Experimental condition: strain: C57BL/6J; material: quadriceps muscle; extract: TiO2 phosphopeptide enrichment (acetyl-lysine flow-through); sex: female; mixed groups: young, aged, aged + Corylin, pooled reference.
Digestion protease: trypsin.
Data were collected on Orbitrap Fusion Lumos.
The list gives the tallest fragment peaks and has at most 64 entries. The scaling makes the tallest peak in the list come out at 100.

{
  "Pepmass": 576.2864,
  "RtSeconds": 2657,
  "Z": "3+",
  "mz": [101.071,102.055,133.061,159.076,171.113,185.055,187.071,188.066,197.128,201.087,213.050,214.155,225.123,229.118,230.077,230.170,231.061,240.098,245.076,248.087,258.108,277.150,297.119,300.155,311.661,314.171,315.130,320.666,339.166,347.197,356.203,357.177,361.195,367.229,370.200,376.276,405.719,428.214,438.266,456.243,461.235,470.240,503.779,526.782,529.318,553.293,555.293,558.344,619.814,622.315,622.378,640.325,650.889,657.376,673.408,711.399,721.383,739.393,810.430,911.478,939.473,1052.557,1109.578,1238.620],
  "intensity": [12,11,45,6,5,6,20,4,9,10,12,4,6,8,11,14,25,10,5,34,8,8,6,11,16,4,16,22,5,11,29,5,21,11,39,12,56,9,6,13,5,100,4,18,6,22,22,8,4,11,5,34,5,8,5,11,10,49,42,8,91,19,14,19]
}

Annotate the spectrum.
{"y1": 133.06, "y2": 248.09, "b1": 367.23, "b2": 438.27, "b3": 553.29, "b3(2+)": 277.15, "b4": 640.33, "b4(2+)": 320.67, "b5": 739.39, "b5(2+)": 370.20, "b6": 810.43, "b6(2+)": 405.72, "b7": 939.47, "b7(2+)": 470.24, "b8": 1052.56, "b8(2+)": 526.78, "b9": 1109.58, "b9(2+)": 555.29, "b10": 1238.62, "b10(2+)": 619.81, "y2-18": 230.08, "y2-17": 231.06, "b4-18": 622.32, "b4-18(2+)": 311.66, "b5-18": 721.38, "b5-18(2+)": 361.20, "b7-18(2+)": 461.24, "a5": 711.40, "a7": 911.48, "AD-28 internal": 159.08, "VA internal": 171.11, "AD internal": 187.07, "AE internal": 201.09, "ID internal": 229.12, "EQ-18 internal": 240.10, "EQ internal": 258.11, "GEQ-18 internal": 297.12, "VAE internal": 300.16, "AEL internal": 314.17, "GEQ internal": 315.13, "QID internal": 357.18, "LGEQ internal": 428.21, "imm(Q)": 101.07, "imm(E)": 102.06, "tag ion": 230.17}

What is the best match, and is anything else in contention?
[TMT6plex]-HADSVAELGEQIDN - 99%

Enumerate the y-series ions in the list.
y1 and y2.

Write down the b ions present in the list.
b1, b2, b3, b4, b5, b6, b7, b8, b9 and b10.